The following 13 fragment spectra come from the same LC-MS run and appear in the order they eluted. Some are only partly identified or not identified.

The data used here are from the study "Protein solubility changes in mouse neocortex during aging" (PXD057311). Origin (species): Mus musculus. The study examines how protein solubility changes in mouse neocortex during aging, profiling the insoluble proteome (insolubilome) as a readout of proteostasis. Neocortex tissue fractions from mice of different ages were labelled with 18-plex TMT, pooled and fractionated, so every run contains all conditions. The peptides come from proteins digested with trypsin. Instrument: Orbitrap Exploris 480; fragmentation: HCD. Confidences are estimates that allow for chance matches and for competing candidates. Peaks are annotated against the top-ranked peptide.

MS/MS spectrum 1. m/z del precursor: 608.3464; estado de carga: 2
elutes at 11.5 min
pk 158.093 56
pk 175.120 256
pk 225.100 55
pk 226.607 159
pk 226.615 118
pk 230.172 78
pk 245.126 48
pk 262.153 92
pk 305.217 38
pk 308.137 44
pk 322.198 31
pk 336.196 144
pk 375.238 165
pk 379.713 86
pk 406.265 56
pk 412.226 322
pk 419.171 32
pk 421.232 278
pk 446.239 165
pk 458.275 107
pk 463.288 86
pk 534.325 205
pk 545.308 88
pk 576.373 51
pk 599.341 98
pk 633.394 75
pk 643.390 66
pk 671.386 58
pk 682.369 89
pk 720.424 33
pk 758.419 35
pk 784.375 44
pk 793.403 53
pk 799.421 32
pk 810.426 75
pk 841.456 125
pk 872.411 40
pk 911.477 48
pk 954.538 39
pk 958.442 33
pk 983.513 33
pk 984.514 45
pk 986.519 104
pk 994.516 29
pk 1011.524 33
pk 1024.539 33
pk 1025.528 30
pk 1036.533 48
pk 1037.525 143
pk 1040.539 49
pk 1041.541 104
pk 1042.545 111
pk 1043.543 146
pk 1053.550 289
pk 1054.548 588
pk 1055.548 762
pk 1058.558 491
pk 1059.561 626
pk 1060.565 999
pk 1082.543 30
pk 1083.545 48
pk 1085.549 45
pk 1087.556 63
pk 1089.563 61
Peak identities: 175.120 -> y1+ | 545.308 -> y4+ | 682.369 -> y5+ | 810.426 -> y6+ | 406.265 -> b1+ | 534.325 -> b2+ | 671.386 -> b3+ | 158.093 -> y1-NH3+ | 793.403 -> y6-NH3+ | 1024.539 -> b6-NH3+ | 643.390 -> a3+ | 599.341 -> precursor-H2O++ | 305.217 -> intact tag
Peptide call: (+304.21)-TQHIQER
Assignment confidence: 20%
Close rivals: (+304.21)-TQHLQER, 5%; something else, 75%
The I/L forms fit the peaks equally well.
Further peaks fit a co-eluting peptide: (+304.21)-GTLGSSGSSGGSHPSSR/3 at m/z 607.98, with 262.153 -> y2+ | 446.239 -> y4+ | 463.288 -> b2+ | 576.373 -> b3+ | 633.394 -> b4+ | 720.424 -> b5+ | 784.375 -> y8+ | 958.442 -> y10+

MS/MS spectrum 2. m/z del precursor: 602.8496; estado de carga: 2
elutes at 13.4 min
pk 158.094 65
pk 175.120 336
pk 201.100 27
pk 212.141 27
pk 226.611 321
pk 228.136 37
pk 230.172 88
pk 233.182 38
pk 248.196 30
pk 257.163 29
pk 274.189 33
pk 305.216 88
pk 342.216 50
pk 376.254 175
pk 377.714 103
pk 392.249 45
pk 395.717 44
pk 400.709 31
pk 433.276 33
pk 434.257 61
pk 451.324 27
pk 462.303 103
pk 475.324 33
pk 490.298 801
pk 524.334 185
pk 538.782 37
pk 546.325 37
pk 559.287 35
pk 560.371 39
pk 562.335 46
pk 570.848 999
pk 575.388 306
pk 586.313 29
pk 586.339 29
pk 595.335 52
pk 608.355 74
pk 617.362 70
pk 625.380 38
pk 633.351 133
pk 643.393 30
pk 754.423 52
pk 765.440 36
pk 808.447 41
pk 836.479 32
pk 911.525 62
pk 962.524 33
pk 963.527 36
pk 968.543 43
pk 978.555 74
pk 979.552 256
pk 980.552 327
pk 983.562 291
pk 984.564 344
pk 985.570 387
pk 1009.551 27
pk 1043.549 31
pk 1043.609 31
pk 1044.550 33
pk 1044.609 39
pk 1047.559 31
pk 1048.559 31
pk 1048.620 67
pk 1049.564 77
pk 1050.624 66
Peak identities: 175.120 -> y1+ | 274.189 -> y2+ | 524.334 -> y4+ | 625.380 -> y5+ | 376.254 -> b1+ | 433.276 -> b2+ | 158.094 -> y1-NH3+ | 257.163 -> y2-NH3+ | 608.355 -> y5-NH3+ | 765.440 -> y7-CH4SO+ | 617.362 -> b4-CH4SO+ | 754.423 -> b5-CH4SO+ | 400.709 -> b5-H2O++ | 570.848 -> precursor-CH4SO++ | 305.216 -> intact tag
Peptide call: (+304.21)-AGM(+15.99)THIVR
Assignment confidence: 85%
Close rivals: something else, 15%
Modified residues: a TMTpro tag on the N-terminus and oxidation on M3; Theoretical neutral mass: 1203.6719 Da; Share of listed intensity explained: 31%; Cleavages seen: 6 of 7; Protein match: Large ribosomal subunit protein uL3 (Rpl3, P27659)

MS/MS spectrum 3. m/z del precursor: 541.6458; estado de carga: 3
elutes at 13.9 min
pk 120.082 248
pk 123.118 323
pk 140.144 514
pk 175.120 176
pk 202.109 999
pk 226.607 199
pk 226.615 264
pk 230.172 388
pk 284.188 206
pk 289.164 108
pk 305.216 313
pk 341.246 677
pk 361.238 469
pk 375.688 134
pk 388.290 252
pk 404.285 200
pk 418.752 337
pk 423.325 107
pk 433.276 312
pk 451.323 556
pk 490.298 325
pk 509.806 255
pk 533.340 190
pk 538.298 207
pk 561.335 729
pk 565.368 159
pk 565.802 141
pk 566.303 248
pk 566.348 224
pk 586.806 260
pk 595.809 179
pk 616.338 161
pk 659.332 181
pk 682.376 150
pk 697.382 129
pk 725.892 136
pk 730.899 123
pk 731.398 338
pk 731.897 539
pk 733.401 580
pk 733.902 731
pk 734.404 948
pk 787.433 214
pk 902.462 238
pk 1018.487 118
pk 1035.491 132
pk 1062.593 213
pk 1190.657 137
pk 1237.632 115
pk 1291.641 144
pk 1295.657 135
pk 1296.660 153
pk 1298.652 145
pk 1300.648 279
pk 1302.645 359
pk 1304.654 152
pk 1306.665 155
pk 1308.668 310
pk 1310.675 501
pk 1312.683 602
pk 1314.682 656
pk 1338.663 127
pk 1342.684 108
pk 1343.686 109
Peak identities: 451.323 -> y1+ | 566.348 -> y2+ | 418.752 -> y4++ | 1190.657 -> y7+ | 433.276 -> b1+ | 787.433 -> b4+ | 586.806 -> b7++ | 538.298 -> y6-H2O++ | 305.216 -> intact tag
Peptide call: (+304.21)-QPQENRDK(+304.21)
Assignment confidence: 50%
Close rivals: something else, 50%

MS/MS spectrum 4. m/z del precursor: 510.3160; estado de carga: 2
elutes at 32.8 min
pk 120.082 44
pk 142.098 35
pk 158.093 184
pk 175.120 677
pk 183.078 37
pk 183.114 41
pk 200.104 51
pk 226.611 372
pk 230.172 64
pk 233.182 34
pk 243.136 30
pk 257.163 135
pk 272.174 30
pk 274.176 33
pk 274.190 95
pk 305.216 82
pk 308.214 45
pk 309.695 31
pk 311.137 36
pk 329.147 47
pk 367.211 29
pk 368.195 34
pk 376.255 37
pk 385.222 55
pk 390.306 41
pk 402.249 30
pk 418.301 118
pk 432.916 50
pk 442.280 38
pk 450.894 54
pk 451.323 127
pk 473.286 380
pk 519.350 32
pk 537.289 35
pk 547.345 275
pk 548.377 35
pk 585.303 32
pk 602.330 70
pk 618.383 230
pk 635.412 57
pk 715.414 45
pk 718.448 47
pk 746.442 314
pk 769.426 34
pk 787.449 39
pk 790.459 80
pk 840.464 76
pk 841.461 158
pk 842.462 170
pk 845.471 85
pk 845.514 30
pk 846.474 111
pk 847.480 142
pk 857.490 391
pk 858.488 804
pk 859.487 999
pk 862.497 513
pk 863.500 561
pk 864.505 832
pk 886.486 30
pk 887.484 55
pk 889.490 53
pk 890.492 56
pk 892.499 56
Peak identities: 175.120 -> y1+ | 274.190 -> y2+ | 402.249 -> y4+ | 473.286 -> y5+ | 602.330 -> y6+ | 418.301 -> b1+ | 547.345 -> b2+ | 618.383 -> b3+ | 746.442 -> b5+ | 845.514 -> b6+ | 158.093 -> y1-NH3+ | 257.163 -> y2-NH3+ | 385.222 -> y4-NH3+ | 585.303 -> y6-NH3+ | 390.306 -> a1+ | 519.350 -> a2+ | 718.448 -> a5+ | 200.104 -> internal-AAG | 329.147 -> internal-EAAG | 305.216 -> intact tag
Peptide call: (+304.21)-IEAAGVR
Assignment confidence: 30%
Close rivals: (+304.21)-LEAAGVR, 30%; something else, 40%
The I/L forms fit the peaks equally well.

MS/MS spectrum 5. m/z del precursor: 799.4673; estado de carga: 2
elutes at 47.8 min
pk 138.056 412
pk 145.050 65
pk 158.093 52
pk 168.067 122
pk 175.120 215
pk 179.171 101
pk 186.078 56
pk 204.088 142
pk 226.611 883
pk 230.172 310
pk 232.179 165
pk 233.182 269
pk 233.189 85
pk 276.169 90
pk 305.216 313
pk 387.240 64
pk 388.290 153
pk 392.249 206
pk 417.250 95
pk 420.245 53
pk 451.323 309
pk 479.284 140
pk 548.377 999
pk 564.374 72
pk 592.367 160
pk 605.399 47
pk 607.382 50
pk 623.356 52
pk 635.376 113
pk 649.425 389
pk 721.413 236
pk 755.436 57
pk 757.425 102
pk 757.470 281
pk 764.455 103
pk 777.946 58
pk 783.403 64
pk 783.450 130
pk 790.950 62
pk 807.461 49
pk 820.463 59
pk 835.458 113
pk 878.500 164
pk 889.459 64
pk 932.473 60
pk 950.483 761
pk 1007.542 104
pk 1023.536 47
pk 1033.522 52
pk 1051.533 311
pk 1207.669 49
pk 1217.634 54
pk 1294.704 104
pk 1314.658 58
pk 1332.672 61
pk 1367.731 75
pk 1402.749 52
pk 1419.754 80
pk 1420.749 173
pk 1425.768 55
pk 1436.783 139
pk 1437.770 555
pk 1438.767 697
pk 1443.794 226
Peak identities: 451.323 -> y1+ | 548.377 -> y2+ | 649.425 -> y3+ | 392.249 -> b1+ | 479.284 -> b2+ | 592.367 -> b3+ | 721.413 -> b4+ | 835.458 -> b5+ | 932.473 -> b6-NH3+ | 1033.522 -> b7-NH3+ | 564.374 -> a3+ | 807.461 -> a5+ | 790.950 -> precursor-NH3++ | 305.216 -> intact tag
Peptide call: (+304.21)-SSLENNTPK(+304.21)
Assignment confidence: 90%
Modified residues: a TMTpro tag on the N-terminus and a TMTpro tag on K9; Theoretical neutral mass: 1596.8968 Da; Share of listed intensity explained: 28%; Cleavages seen: 8 of 8; Protein match: Raftlin (Rftn1, Q8C4D5)

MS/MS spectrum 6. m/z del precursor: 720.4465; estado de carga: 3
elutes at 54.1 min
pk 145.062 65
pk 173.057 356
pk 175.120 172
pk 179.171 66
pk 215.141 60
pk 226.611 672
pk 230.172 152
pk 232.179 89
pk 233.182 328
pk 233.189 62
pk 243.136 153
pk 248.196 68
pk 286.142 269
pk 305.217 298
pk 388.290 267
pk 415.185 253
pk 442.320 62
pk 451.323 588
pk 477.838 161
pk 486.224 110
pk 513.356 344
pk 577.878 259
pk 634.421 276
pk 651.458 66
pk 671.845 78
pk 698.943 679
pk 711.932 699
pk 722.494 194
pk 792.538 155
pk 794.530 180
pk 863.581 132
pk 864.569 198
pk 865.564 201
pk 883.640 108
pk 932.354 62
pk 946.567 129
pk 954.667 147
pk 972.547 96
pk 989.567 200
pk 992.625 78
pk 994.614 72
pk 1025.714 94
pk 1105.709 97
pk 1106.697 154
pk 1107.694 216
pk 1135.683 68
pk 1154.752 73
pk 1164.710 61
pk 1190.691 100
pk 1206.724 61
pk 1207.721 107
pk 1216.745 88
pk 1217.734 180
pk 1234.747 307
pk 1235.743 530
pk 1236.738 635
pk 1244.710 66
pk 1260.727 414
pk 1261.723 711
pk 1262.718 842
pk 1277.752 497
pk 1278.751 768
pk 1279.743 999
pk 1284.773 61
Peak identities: none made
Peptide call: no peptide assigned

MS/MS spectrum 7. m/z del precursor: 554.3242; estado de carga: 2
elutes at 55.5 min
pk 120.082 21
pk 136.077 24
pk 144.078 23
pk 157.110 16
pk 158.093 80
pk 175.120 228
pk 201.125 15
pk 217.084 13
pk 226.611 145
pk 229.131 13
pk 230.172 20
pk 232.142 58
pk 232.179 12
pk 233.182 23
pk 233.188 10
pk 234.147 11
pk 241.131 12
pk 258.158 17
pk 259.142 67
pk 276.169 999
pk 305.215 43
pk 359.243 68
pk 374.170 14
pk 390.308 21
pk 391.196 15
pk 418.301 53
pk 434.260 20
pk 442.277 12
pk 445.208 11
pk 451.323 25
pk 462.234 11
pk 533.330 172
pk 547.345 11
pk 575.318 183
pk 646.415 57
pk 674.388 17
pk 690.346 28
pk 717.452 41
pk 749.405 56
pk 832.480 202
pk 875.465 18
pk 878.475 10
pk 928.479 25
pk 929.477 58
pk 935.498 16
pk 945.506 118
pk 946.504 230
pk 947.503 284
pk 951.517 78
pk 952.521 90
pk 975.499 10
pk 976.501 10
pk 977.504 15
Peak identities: none made
Peptide call: not identified

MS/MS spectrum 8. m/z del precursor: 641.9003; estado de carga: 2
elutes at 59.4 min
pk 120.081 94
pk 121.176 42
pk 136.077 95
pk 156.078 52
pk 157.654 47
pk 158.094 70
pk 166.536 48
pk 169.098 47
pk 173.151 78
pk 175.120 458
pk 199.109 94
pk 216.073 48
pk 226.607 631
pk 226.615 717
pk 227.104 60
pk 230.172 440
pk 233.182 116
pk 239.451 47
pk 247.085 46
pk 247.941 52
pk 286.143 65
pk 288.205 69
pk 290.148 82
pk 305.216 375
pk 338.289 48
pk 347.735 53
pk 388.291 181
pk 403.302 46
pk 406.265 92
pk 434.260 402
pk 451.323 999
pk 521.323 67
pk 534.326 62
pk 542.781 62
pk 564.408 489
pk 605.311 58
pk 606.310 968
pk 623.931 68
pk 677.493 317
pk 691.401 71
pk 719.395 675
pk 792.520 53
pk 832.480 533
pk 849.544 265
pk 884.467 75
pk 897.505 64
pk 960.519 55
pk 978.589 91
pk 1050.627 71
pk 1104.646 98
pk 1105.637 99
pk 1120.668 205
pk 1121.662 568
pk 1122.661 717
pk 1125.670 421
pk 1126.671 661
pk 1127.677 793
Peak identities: none made
Peptide call: no confident match

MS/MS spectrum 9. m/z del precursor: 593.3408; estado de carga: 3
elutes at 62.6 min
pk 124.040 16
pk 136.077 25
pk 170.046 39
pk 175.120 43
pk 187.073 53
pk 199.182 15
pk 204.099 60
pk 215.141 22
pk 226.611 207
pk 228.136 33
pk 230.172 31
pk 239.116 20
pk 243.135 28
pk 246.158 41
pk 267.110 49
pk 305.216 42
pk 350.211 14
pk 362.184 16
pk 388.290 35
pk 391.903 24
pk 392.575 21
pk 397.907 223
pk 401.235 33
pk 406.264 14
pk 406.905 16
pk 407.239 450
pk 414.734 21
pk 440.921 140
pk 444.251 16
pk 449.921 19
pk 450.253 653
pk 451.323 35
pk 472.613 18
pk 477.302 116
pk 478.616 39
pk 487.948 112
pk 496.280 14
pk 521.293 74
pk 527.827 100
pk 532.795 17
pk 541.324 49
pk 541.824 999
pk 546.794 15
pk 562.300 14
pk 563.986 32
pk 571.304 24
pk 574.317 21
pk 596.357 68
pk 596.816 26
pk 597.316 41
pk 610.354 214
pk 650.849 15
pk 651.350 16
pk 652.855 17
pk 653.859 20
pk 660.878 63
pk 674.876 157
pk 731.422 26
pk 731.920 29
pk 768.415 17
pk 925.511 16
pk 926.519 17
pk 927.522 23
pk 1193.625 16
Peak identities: 204.099 -> y2+ | 406.264 -> b1+ | 521.293 -> b2+ | 477.302 -> b3++ | 541.824 -> b4++ | 610.354 -> b5++ | 674.876 -> b6++ | 731.422 -> b7++ | 187.073 -> y2-NH3+ | 305.216 -> intact tag | 731.920 -> b7++ 13C
Peptide call: (+304.21)-TDK(+304.21)EHELLNA
Assignment confidence: 95%
Modified residues: a TMTpro tag on the N-terminus and a TMTpro tag on K3; Theoretical neutral mass: 1776.9867 Da; Share of listed intensity explained: 37%; Cleavages seen: 8 of 9; Protein match: Islet cell autoantigen 1 (Ica1, P97411)

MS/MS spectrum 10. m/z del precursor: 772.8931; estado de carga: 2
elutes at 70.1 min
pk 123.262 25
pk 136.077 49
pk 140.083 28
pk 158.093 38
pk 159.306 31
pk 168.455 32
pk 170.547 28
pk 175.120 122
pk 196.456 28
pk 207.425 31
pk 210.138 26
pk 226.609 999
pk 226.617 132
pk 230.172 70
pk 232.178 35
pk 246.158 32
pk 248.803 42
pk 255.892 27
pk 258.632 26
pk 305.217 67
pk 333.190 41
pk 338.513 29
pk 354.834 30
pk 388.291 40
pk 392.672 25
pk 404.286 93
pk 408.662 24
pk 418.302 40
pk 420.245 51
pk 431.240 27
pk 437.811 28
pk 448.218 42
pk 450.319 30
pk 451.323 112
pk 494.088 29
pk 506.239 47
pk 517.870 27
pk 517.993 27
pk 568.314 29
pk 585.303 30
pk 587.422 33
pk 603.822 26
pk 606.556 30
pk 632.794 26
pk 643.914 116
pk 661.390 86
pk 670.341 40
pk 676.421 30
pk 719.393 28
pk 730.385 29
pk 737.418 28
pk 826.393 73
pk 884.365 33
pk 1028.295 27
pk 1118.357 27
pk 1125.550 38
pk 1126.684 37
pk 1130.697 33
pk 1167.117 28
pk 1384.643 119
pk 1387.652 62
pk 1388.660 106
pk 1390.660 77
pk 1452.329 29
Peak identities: 175.120 -> y1+ | 431.240 -> y4+ | 826.393 -> y7+ | 1125.550 -> y10+ | 420.245 -> b1+ | 719.393 -> b4+ | 158.093 -> y1-NH3+ | 136.077 -> imm(Y) | 305.217 -> intact tag
Peptide call: (+304.21)-DAIDMYTQAGR
Assignment confidence: 45%
Close rivals: something else, 55%

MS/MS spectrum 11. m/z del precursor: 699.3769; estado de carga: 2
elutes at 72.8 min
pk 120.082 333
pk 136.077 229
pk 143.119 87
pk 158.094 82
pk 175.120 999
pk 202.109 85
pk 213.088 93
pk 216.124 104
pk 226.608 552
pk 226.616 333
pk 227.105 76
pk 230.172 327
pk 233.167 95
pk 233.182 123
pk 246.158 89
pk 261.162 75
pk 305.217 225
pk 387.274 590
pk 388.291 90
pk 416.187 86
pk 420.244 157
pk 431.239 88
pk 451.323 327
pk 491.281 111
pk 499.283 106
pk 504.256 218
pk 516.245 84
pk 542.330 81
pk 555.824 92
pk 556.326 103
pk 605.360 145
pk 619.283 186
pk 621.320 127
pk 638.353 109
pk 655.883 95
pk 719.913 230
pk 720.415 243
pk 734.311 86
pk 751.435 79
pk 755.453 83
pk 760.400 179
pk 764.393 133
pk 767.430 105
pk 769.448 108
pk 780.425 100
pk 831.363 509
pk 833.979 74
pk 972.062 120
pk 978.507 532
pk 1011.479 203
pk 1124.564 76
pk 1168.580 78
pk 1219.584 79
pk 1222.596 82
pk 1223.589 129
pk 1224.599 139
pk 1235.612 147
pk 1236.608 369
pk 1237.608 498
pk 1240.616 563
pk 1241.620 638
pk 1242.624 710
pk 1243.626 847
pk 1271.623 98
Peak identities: 175.120 -> y1+ | 387.274 -> y3+ | 978.507 -> y9+ | 420.244 -> b1+ | 621.320 -> b3+ | 1011.479 -> b7+ | 1124.564 -> b8+ | 158.094 -> y1-NH3+ | 760.400 -> y7-NH3+ | 120.082 -> imm(F) | 305.217 -> intact tag
Peptide call: (+304.21)-DSNFAGDLVR
Assignment confidence: 55%
Close rivals: something else, 45%

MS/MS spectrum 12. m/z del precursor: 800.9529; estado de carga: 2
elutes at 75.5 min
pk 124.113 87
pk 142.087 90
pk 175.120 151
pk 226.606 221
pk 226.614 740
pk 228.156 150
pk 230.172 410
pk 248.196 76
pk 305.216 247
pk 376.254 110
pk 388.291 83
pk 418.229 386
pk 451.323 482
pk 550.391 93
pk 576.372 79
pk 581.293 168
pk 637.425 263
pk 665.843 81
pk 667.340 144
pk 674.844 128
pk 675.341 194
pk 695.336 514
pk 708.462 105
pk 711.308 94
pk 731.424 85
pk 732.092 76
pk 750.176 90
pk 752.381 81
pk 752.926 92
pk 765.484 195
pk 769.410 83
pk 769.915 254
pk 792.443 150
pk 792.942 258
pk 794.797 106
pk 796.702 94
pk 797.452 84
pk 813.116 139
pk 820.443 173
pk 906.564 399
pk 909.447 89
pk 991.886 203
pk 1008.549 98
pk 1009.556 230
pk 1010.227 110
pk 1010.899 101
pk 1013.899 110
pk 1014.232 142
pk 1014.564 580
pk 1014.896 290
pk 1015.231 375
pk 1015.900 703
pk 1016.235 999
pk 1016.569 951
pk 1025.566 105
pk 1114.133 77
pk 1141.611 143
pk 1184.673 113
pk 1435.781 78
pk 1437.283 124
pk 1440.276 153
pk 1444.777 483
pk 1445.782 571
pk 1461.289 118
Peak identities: 451.323 -> y1+ | 550.391 -> y2+ | 906.564 -> y5+ | 581.293 -> b2+ | 695.336 -> b3+ | 667.340 -> a3+ | 792.443 -> precursor-NH3++ | 305.216 -> intact tag | 792.942 -> precursor-NH3++ 13C
Peptide call: (+304.21)-EM(+15.99)NLQDVK(+304.21)
Assignment confidence: 25%
Close rivals: something else, 75%

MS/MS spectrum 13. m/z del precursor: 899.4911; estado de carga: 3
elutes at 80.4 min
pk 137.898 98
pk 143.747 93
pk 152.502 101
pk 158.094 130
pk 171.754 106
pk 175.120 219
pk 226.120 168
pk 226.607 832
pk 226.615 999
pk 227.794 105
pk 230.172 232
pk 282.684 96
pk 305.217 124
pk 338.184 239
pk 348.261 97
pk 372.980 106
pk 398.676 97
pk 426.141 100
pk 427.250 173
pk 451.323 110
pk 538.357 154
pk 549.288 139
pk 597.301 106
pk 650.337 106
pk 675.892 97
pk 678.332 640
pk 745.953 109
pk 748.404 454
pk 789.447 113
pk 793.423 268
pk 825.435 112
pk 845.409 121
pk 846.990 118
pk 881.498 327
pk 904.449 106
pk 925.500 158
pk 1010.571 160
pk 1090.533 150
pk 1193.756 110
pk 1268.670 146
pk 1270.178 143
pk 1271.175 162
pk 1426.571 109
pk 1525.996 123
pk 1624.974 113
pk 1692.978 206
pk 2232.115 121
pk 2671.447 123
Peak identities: 175.120 -> y1+ | 338.184 -> y2+ | 748.404 -> y6+ | 1692.978 -> y13+ | 846.990 -> y13++ | 549.288 -> b2+ | 678.332 -> b3+ | 925.500 -> b12++ | 158.094 -> y1-NH3+ | 650.337 -> a3+ | 305.217 -> intact tag
Peptide call: (+304.21)-DEEPQTPGSATK(+304.21)VPLAEYR
Assignment confidence: 90%
Modified residues: a TMTpro tag on the N-terminus and a TMTpro tag on K12; Theoretical neutral mass: 2695.4314 Da; Share of listed intensity explained: 28%; Cleavages seen: 7 of 18; Protein match: Oxysterol-binding protein-related protein 5 (Osbpl5, Q9ER64)